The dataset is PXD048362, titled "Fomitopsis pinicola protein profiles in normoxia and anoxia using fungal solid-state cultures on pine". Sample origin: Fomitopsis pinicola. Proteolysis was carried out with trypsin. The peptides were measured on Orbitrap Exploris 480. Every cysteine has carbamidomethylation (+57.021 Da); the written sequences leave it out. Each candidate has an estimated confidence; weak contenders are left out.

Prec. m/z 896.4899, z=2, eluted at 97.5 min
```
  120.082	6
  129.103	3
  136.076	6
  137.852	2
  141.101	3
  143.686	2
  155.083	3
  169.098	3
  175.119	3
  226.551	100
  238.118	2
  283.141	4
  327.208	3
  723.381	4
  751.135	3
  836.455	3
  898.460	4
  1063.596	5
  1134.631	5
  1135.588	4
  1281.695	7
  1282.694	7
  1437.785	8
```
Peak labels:
y_1 +R 175.119
y_7 723.381
y_8 +L 836.455
y_10 +NI 1063.596
y_11 +A 1134.631
y_12 +F 1281.695
y_14 +GV 1437.785
b_2 +GP 155.083
b_3-H2O 238.118
imm F 120.082
y_12 iso1 1282.694
Sequences that fit:
- GPTVGVFANILTFSGGVR (prob. 90%)
Elemental formula: C82H130N22O23
Intensity explained: 28%
Bond coverage: 8 of 17
Protein match: Cytochrome P450 (FOMPIDRAFT_1160380, S8EC42)
Neutral mass: 1790.965 Da